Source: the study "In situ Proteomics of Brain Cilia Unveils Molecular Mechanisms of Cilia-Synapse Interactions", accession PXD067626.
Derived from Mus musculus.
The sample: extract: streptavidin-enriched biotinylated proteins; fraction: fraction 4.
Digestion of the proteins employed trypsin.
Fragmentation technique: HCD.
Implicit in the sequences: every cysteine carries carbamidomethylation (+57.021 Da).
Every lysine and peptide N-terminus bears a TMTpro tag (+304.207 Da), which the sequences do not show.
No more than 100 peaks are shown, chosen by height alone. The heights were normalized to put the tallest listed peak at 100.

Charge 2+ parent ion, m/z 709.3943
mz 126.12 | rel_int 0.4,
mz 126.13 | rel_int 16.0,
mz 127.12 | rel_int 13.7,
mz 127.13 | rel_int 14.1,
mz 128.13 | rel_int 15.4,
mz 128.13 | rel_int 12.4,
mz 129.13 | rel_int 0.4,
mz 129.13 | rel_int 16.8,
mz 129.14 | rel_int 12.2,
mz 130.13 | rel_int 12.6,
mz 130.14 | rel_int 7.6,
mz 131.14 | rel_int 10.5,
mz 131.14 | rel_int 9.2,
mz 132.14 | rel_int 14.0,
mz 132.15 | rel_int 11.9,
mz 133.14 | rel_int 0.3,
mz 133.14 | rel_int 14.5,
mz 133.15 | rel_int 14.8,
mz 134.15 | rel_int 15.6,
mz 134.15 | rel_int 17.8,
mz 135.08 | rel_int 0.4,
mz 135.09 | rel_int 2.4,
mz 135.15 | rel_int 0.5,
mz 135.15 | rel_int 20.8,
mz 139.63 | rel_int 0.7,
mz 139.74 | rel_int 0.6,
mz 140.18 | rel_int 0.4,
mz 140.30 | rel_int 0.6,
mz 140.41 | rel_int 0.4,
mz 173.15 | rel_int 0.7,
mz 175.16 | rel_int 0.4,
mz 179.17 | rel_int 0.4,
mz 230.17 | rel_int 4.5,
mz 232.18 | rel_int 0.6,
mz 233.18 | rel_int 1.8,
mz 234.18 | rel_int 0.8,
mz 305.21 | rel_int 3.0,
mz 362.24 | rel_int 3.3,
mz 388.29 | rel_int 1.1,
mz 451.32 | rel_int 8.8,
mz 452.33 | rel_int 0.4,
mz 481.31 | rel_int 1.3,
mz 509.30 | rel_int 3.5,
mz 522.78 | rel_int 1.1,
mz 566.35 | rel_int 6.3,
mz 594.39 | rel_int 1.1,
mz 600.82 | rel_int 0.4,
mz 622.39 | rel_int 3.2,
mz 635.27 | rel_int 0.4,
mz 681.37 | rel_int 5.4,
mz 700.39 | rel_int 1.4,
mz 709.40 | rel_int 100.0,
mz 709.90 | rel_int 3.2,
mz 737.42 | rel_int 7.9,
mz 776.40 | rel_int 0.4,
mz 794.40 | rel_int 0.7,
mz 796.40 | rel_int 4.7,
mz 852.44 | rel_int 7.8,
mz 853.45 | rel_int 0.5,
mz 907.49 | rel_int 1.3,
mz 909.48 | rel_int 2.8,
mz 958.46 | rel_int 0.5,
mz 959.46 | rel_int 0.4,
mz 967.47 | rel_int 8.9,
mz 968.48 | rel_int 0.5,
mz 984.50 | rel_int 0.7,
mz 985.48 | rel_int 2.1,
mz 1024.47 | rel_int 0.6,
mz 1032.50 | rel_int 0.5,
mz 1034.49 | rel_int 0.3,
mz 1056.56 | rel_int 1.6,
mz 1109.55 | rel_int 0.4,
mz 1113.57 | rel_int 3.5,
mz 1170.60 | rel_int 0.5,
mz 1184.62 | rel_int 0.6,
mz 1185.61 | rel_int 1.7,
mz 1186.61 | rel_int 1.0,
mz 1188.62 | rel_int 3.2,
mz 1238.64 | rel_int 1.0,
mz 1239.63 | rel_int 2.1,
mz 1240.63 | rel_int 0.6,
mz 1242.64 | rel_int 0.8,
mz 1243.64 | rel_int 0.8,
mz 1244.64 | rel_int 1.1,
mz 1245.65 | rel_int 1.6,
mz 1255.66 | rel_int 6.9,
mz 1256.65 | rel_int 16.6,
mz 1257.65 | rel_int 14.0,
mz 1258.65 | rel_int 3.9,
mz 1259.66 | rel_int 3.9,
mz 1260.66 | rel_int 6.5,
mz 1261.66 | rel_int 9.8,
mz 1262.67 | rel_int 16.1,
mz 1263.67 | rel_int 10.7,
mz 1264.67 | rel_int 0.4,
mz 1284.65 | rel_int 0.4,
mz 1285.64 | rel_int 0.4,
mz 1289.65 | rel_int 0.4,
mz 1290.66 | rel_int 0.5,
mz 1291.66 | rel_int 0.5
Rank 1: GFIDDDK
P(correct): 0.99
Alternatives: none close
Formula: C51[13C]14H102N10[15N]4O20
Monoisotopic mass: 1416.7746 Da
Precursor mass error: -0.4 ppm
Backbone bonds with an ion: 6 of 6
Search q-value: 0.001
Protein: Ubiquitin carboxyl-terminal hydrolase 7 (Usp7, Q6A4J8)
Species: Mus musculus
Stretches of unproven order: none
Matched peaks:
451.32 → y1
566.35 → y2
681.37 → y3
796.40 → y4
909.48 → y5
1056.56 → y6
362.24 → b1
509.30 → b2
622.39 → b3
737.42 → b4
852.44 → b5
967.47 → b6
481.31 → a2
594.39 → a3
700.39 → parent-H2O^2
709.40 → parent^2
305.21 → tag ion
126.12 → tag reporter
126.13 → tag reporter
127.12 → tag reporter
127.13 → tag reporter
128.13 → tag reporter
128.13 → tag reporter
129.13 → tag reporter
129.13 → tag reporter
129.14 → tag reporter
130.13 → tag reporter
130.14 → tag reporter
131.14 → tag reporter
131.14 → tag reporter
132.14 → tag reporter
132.15 → tag reporter
133.14 → tag reporter
133.14 → tag reporter
133.15 → tag reporter
134.15 → tag reporter
134.15 → tag reporter
135.15 → tag reporter
135.15 → tag reporter
452.33 → y1 isotope
709.90 → parent^2 isotope
853.45 → b5 isotope
968.48 → b6 isotope